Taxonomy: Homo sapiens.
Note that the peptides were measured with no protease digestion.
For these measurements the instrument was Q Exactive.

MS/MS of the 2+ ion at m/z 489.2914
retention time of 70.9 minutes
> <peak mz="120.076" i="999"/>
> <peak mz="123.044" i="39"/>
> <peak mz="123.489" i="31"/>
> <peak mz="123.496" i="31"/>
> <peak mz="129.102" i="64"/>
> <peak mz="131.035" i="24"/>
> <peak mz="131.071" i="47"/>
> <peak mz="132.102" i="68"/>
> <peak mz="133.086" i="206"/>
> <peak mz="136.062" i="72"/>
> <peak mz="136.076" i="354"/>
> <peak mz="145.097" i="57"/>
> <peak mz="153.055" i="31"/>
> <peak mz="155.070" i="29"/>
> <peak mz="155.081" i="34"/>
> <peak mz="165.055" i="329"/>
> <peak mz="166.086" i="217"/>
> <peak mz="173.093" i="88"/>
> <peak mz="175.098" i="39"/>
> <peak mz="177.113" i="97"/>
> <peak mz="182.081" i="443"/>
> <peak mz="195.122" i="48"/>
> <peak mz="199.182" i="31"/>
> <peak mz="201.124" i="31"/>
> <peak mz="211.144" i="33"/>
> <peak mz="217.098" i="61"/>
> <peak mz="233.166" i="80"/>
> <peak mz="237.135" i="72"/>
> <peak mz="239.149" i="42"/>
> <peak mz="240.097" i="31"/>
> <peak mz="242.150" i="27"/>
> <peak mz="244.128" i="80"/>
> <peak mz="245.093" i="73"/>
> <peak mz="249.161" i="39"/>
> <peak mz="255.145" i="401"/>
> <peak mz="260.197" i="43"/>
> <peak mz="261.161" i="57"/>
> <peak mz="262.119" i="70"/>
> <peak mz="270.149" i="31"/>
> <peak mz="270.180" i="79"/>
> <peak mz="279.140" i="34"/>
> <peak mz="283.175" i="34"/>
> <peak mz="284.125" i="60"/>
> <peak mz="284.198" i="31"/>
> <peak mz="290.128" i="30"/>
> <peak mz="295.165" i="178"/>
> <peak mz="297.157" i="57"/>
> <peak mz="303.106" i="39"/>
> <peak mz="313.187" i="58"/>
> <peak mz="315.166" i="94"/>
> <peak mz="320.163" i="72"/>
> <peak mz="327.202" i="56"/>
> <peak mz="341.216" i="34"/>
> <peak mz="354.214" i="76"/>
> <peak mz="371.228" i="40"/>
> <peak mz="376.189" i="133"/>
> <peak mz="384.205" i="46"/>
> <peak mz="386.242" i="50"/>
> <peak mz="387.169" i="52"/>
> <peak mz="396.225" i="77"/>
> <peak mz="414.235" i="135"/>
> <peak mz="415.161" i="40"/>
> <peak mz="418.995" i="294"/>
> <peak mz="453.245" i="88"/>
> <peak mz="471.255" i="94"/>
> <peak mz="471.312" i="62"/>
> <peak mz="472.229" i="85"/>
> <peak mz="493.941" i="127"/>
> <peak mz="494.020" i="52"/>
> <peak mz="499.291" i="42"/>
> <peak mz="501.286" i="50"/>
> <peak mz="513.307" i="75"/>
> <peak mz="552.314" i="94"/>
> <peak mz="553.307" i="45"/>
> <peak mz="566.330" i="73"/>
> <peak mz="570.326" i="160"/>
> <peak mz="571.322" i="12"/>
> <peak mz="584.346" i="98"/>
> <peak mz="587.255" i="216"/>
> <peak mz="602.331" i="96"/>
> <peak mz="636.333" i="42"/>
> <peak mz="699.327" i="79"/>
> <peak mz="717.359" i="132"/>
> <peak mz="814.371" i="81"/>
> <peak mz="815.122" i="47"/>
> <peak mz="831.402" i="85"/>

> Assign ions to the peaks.
182.08 y(1) +Y | 295.17 y(2) +L | 173.09 b(2) +TA | 244.13 b(3) +A | 315.17 b(4) +A | 414.24 b(5) +V | 513.31 b(6) +V | 570.33 b(7) +G | 155.08 b(2)-H2O | 297.16 b(4)-H2O | 396.23 b(5)-H2O | 552.31 b(7)-H2O | 145.10 a(2) | 386.24 a(5) | 242.15 internal-AAV | 270.18 internal-AVV | 284.20 internal-GLL | 313.19 internal-AAAV | 327.20 internal-AVVG | 341.22 internal-AAVV | 136.08 immonium Y

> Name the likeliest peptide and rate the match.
{"TAAAVVGLLY": 0.98}

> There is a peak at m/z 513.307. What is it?
The peak at m/z 513.307 is b(6): the first 6 residues (TAAAVV), charge 1+.

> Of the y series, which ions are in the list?
y1 and y2.